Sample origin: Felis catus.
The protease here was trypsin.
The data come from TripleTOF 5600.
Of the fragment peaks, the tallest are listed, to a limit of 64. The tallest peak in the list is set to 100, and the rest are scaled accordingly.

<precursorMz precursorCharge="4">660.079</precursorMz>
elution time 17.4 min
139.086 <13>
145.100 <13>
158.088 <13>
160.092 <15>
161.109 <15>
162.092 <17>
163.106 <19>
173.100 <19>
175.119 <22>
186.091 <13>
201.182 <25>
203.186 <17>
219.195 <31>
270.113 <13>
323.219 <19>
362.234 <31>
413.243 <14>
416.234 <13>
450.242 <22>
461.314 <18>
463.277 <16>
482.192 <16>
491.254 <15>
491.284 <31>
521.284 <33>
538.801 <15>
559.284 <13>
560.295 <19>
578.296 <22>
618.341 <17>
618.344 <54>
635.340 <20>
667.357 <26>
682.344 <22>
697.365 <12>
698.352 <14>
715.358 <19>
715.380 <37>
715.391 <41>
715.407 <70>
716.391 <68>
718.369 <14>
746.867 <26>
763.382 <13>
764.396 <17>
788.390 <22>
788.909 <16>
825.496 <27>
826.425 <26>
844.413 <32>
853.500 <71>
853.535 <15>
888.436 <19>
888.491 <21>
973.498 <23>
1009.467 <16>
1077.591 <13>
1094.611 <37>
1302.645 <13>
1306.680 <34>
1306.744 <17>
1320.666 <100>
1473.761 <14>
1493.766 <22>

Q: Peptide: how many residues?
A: It has 23 residues.

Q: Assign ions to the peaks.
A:
| m/z | ion |
|---|---|
| 175.12 | y1 |
| 450.24 | y4 |
| 461.31 | b1 |
| 521.28 | y5 |
| 538.80 | b8-H2O^2+ |
| 618.34 | y6 |
| 682.34 | b11^2+ |
| 698.35 | y7-NH3 |
| 715.39 | y7 |
| 746.87 | b12^2+ |
| 788.39 | b13-H2O^2+ |
| 825.50 | a5 |
| 826.43 | y8-H2O |
| 853.50 | b5 |
| 888.44 | b15-H2O^2+ |
| 1077.59 | b8-NH3 |
| 1094.61 | b8 |
| 1306.68 | b10 |

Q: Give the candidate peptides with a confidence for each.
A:
1. (itraq8)-RHSPAPGSPDGETAEEPPAAGFR | 0.99

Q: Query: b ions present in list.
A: b1, b5, b8, b10, b11 and b12.